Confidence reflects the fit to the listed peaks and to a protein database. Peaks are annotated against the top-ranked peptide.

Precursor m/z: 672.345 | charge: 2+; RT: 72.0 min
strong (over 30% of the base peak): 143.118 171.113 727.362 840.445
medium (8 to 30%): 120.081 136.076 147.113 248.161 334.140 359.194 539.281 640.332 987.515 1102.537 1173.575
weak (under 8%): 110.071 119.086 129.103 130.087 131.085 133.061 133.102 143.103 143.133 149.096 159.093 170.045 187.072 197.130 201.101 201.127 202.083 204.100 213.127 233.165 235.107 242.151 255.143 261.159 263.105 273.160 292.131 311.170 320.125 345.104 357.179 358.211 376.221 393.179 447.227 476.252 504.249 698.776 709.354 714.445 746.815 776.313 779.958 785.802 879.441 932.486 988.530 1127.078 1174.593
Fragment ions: y1 = 147.113, y2 = 248.161, y3 = 376.221, y4 = 539.281, y5 = 640.332, y6 = 727.362, y7 = 840.445, y8 = 987.515, y9 = 1102.537, y10 = 1173.575, b2 = 171.113, b3 = 242.151, b4 = 357.179, b5 = 504.249, y1-H2O = 129.103, y1-NH3 = 130.087, y3-H2O = 358.211, y3-NH3 = 359.194, y6-H2O = 709.354, a2 = 143.118, a5 = 476.252, int AD = 187.072, int FL-CO = 233.165, int DF-CO = 235.107, int FL = 261.159, int DF = 263.105, int YQ = 292.131, int ADF = 334.140, int TYQ = 393.179, int IADF = 447.227, Imm-F = 120.081, Imm-Y = 136.076
Ranked matches:
- GIADFLSTYQTK: secure, 99%
PTMs: none | Chemical formula: C61H94N14O20 | Theoretical neutral mass: 1342.6769 Da | Share of listed intensity explained: 80% | Backbone bonds with an ion: 10 of 11 | From protein: Fibrinogen gamma chain (FGG, P02679) | Protein's organism: Homo sapiens

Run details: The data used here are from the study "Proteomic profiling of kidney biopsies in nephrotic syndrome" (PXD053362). Species of origin: Homo sapiens. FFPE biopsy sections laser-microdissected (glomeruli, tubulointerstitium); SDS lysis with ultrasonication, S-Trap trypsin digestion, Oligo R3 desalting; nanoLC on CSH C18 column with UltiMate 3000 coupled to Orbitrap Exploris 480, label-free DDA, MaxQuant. Conditions of this sample: material: laser-microdissected kidney biopsy tissue (FFPE); clinical group: idiopathic nephrotic syndrome. Enzymatic digestion was performed using trypsin. Spectra from Orbitrap Exploris 480, fragmentation method HCD.